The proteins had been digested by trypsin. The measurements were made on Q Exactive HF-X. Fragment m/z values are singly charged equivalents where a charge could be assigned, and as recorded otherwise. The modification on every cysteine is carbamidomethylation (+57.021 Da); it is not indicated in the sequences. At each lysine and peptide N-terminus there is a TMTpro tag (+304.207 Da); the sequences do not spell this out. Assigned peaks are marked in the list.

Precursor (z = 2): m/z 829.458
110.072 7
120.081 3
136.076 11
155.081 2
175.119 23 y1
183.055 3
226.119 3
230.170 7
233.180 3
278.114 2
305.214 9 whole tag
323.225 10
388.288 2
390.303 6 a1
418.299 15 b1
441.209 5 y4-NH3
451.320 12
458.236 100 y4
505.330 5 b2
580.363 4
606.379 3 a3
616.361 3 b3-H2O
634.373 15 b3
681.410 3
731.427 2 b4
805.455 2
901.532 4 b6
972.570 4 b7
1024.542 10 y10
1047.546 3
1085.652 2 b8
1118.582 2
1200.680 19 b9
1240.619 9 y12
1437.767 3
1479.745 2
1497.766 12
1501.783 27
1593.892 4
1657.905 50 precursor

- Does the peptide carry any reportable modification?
  The answer is no.

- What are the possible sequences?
  ISEPVAALDPADR, probability 0.99